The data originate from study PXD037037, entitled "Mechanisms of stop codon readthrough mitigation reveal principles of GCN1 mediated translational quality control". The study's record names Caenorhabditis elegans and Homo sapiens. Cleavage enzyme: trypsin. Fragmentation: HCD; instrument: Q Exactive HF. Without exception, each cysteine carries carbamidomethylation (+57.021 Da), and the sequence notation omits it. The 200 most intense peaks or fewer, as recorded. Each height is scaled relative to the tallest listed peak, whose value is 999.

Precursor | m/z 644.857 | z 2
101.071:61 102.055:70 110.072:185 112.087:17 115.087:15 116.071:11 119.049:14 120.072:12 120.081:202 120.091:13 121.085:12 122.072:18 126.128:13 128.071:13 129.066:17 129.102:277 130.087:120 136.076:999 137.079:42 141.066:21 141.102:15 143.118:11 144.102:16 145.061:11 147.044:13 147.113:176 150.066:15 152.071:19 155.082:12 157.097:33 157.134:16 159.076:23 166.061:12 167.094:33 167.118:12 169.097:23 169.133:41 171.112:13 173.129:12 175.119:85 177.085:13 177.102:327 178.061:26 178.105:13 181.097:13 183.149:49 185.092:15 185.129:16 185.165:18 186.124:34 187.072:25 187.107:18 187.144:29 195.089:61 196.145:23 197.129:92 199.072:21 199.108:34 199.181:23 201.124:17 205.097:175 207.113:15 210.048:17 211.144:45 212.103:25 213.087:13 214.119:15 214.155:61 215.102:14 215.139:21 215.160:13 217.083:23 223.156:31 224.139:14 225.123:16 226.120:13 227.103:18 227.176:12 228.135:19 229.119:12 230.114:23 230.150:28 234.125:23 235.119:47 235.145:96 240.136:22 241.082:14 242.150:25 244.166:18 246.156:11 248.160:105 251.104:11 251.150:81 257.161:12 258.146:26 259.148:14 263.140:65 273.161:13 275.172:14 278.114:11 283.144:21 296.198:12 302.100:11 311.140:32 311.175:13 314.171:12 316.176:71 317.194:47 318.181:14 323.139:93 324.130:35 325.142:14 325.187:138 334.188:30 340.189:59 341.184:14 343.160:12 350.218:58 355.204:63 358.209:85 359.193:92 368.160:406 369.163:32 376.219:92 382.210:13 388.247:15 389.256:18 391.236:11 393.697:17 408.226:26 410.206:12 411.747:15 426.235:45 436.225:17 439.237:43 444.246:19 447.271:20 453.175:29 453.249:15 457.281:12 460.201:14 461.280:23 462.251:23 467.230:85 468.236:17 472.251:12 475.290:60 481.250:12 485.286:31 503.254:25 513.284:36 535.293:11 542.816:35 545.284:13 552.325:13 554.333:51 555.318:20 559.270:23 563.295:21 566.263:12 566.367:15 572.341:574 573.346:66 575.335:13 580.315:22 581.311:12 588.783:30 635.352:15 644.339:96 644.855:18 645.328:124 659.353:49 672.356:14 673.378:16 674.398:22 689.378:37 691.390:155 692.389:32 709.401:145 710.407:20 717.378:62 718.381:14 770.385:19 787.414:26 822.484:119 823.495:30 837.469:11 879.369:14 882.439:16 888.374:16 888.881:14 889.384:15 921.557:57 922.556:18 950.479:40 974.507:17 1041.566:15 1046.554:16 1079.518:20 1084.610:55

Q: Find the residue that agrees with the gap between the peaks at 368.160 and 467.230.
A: The gap comes to 99.070. The residue that fits is valine (V), residue mass 99.068.

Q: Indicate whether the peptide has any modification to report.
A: Nope.

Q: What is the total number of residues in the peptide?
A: Residue count: 11.

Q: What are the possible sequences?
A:
* GFYVLHPVQTK 99%

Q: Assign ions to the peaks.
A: [(147.113, "y1"), (248.160, "y2"), (376.219, "y3"), (475.290, "y4"), (572.341, "y5"), (709.401, "y6"), (355.204, "y6^2+"), (822.484, "y7"), (411.747, "y7^2+"), (921.557, "y8"), (461.280, "y8^2+"), (1084.610, "y9"), (542.816, "y9^2+"), (205.097, "b2"), (368.160, "b3"), (467.230, "b4"), (580.315, "b5"), (717.378, "b6"), (359.193, "b6^2+"), (129.102, "y1-18"), (130.087, "y1-17"), (230.150, "y2-18"), (358.209, "y3-18"), (457.281, "y4-18"), (554.333, "y5-18"), (555.318, "y5-17"), (691.390, "y6-18"), (563.295, "b10-17^2+"), (177.102, "a2"), (439.237, "a4"), (689.378, "a6"), (644.855, "p^2+"), (169.133, "internal-PV-28"), (197.129, "internal-PV"), (212.103, "internal-QT-18"), (223.156, "internal-LH-28"), (228.135, "internal-VQ"), (230.114, "internal-QT"), (235.119, "internal-HP"), (235.145, "internal-YV-28"), (251.150, "internal-LH"), (263.140, "internal-YV"), (283.144, "internal-FY-28"), (311.140, "internal-FY"), (325.187, "internal-PVQ"), (334.188, "internal-HPV"), (350.218, "internal-VLH"), (410.206, "internal-FYV"), (426.235, "internal-PVQT"), (447.271, "internal-VLHP"), (513.284, "internal-YVLH"), (101.071, "imm(Q)"), (110.072, "imm(H)"), (120.081, "imm(F)"), (136.076, "imm(Y)"), (121.085, "imm(F) isotope"), (137.079, "imm(Y) isotope"), (178.105, "a2 isotope"), (369.163, "b3 isotope"), (468.236, "b4 isotope"), (573.346, "y5 isotope"), (692.389, "y6-18 isotope"), (710.407, "y6 isotope"), (718.381, "b6 isotope"), (922.556, "y8 isotope")]